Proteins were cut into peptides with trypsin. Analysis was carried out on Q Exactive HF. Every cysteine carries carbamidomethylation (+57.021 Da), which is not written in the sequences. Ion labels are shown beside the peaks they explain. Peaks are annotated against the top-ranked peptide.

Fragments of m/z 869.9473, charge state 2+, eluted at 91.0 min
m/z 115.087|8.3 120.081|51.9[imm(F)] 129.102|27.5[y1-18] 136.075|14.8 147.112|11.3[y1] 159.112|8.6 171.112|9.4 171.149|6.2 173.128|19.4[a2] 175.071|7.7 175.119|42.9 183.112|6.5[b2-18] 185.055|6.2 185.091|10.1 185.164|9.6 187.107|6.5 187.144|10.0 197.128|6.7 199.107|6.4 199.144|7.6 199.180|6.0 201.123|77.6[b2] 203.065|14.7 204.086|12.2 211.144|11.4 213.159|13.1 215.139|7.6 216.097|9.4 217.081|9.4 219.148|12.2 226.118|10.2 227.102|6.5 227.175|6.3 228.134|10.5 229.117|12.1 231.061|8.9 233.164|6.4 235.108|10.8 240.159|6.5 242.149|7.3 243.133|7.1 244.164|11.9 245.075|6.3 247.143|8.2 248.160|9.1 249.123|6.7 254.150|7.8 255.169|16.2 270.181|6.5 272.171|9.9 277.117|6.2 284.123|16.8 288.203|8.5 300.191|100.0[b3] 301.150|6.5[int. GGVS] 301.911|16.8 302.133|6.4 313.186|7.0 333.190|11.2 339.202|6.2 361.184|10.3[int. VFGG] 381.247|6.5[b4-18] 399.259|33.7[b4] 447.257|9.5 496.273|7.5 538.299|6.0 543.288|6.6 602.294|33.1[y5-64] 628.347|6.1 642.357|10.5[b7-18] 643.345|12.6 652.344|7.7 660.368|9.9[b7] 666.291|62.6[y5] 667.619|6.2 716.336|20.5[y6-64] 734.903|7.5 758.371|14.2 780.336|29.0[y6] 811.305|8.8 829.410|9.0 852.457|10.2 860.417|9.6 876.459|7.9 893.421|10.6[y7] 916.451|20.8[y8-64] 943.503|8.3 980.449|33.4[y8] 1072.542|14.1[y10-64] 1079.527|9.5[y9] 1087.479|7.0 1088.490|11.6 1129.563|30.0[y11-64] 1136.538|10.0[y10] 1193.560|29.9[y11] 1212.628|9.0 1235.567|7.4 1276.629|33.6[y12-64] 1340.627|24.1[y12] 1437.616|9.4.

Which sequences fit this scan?
SLVVFGGVSINPQM[+15.9949]M[+15.9949]K
Certainty: almost certain